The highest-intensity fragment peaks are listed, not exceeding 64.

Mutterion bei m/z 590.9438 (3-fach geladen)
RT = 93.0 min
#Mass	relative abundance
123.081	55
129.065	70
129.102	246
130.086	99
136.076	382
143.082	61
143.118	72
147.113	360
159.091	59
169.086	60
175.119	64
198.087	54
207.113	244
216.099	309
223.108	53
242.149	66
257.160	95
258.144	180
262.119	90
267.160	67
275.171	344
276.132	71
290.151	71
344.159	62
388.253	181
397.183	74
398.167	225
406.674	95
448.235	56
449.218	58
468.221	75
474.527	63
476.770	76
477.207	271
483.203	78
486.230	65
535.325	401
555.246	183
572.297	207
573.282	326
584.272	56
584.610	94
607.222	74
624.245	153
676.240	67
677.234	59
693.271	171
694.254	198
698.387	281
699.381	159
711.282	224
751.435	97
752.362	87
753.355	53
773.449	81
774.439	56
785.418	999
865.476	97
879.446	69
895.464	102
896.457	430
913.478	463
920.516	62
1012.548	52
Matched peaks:
y1+ +K: 147.113
y2+ +Q: 275.171
y3+ +L: 388.253
y4+ +F: 535.325
y5+ +Y: 698.387
y6+ +S: 785.418
y7+ +Q: 913.478
b2+ +TN: 216.099
b4+ +NF: 477.207
b5+ +M[Oxidation]: 624.245
b6+ +S: 711.282
y1-H2O+: 129.102
y1-NH3+: 130.086
y2-H2O+: 257.160
y2-NH3+: 258.144
y7-H2O+: 895.464
y7-NH3+: 896.457
y7-H2O++: 448.235
b2-H2O+: 198.087
b5-NH3+: 607.222
b6-H2O+: 693.271
b6-NH3+: 694.254
LQ internal: 242.149
NF internal: 262.119
FQ internal: 276.132
imm Y: 136.076
Peptide call: TNNFM[Oxidation]SFQSYFLQK [99%]
Mods: oxidation on M5
Molecular formula: C81H115N19O24S
Calculated mass: 1769.8083 Da
Intensity explained: 64%
Bonds covered: 11 of 13
Species: Homo sapiens
Residues the ladder does not order: T1-N2, N3-F4

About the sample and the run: The sample analysed here came from Homo sapiens. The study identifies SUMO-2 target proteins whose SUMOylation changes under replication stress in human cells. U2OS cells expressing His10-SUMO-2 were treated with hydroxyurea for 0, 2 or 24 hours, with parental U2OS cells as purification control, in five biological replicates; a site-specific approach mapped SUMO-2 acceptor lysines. Recorded for this sample: strain: U2OS; treatment: hydroxyurea; time: 24 h; extract: His10-SUMO-2 conjugate purification (denaturing). Proteins were cut into peptides with trypsin. Fragmentation by HCD.